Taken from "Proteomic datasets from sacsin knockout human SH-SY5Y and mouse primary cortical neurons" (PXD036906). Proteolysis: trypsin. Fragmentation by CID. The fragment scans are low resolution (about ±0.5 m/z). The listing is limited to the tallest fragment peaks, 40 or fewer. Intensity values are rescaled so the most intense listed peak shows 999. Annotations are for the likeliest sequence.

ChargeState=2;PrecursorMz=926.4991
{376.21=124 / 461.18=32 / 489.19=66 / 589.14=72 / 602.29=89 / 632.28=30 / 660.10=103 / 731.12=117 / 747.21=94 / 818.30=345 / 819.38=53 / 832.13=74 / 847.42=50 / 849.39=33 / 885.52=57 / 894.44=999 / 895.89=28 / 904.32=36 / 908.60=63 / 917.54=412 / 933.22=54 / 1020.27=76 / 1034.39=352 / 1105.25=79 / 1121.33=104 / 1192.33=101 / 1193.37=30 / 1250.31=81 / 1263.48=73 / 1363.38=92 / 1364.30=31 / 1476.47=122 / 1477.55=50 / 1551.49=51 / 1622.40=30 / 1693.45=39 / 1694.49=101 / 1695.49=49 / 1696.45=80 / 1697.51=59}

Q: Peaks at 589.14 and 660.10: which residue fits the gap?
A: The distance between the peaks is 70.96, which fits the residue mass of alanine (A), 71.04.

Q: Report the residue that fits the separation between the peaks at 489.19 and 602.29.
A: A difference of 113.10 is observed; it matches leucine or isoleucine (L/I), residue mass 113.08.

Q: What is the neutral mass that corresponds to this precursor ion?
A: Using (m/z − 1.00728) × 2, the mass is 1850.984 Da.

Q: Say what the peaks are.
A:
  376.21 y1 +K[TMT6plex]
  489.19 y2 +L
  602.29 y3 +L
  818.30 y5 +SE
  933.22 y6 +D
  1020.27 y7 +S
  1192.33 y9 +AT
  1263.48 y10 +A
  1551.49 y12 +C[Carbamidomethyl]Q
  461.18 b2 +[TMT6plex]-AC[Carbamidomethyl]
  589.14 b3 +Q
  660.10 b4 +A
  832.13 b6 +AT
  1034.39 b8 +SD
  1250.31 b10 +SE
  1363.38 b11 +L
  1476.47 b12 +L
  731.12 b5 or y4
  1121.33 y8 or b9
  917.54 prec-H2O^2+
  819.38 y5 isotope
  1193.37 y9 isotope
  1364.30 b11 isotope
  1477.55 b12 isotope

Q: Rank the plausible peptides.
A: [TMT6plex]-AC[Carbamidomethyl]QAATSDSELLK[TMT6plex]
Conf.: 0.99

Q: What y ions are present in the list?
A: y1, y2, y3, y5, y6, y7, y9, y10 and y12.